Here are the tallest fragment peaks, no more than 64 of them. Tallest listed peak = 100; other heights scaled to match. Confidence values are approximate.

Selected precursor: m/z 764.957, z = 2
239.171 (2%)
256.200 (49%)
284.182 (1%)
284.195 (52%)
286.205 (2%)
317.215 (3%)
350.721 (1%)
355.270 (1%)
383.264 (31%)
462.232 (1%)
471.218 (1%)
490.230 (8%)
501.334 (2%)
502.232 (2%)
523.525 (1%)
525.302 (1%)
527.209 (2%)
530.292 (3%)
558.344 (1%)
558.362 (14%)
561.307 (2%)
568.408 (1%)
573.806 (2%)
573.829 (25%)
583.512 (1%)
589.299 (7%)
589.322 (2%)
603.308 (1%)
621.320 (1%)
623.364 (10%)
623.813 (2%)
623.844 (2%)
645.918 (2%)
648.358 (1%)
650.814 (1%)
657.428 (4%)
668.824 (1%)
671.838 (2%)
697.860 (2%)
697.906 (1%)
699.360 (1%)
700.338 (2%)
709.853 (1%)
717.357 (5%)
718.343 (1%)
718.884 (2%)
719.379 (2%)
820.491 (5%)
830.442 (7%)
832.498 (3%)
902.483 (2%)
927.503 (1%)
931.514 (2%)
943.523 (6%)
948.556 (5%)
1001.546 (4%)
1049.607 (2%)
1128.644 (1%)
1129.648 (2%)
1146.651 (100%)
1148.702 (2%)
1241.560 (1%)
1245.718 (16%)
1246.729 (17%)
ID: [+57.0215]-LLVPTQYVGAIIGK
Conf.: 70%
Next best: none of these [30%]
Precursor neutral mass: 1527.899 Da
Fragment matches: 317.215: y_3; 501.334: y_5; 558.362: y_6; 657.428: y_7; 820.491: y_8; 948.556: y_9; 1049.607: y_10; 525.302: y_10++; 1146.651: y_11; 573.829: y_11++; 1245.718: y_12; 623.364: y_12++; 284.195: b_2; 383.264: b_3; 1128.644: y_11-H2O; 256.200: a_2; 355.270: a_3; 490.230: internal PTQY; 589.299: internal PTQYV; 1129.648: y_11-H2O isotope; 1246.729: y_12 isotope

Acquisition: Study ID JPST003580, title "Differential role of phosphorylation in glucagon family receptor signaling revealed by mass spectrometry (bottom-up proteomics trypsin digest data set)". Species sampled: Homo sapiens. Sample conditions: strain: FreeStyle 293-F; material: cells; treatment: GIP (1-42); dose: 1 µM; time: 10 min. Protein digestion was performed with trypsin.